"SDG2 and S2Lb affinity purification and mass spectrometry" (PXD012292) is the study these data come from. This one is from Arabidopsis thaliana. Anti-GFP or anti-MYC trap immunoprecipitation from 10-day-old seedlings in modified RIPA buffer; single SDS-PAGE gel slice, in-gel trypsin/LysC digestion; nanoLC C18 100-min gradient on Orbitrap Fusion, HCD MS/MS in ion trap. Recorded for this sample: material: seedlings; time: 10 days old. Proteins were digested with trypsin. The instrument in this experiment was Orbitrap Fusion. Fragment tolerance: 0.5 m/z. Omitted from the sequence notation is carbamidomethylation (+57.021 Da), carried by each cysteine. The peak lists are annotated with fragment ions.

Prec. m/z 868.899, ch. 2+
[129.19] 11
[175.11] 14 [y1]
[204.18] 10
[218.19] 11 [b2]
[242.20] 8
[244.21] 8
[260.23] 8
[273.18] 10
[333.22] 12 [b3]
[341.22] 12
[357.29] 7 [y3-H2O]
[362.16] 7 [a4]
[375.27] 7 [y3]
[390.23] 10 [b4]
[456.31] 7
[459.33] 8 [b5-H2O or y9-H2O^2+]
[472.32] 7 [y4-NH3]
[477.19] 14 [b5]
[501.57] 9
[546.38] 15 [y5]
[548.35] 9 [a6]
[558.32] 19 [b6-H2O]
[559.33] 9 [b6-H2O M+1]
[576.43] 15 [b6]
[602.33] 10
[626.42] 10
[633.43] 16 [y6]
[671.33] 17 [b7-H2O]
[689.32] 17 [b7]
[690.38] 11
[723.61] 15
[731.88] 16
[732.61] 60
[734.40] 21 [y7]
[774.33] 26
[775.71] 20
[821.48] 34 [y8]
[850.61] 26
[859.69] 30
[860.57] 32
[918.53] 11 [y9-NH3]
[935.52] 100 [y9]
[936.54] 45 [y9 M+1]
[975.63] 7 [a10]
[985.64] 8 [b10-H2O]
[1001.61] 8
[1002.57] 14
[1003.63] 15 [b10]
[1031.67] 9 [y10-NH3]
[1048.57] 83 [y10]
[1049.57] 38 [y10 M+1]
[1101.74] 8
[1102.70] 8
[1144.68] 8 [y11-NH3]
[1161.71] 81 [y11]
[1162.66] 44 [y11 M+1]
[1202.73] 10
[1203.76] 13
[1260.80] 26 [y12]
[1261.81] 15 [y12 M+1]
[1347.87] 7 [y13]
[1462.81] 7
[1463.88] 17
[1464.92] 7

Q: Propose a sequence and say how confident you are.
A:
  GCDGSVLINSTSGNAER	99%

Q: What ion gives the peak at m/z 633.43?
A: The signal at m/z 633.43 corresponds to y6, namely the last 6 residues (SGNAER), charge 1+.

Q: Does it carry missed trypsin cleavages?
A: No site was missed.

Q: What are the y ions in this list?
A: y1, y3, y5, y6, y7, y8, y9, y10, y11, y12 and y13.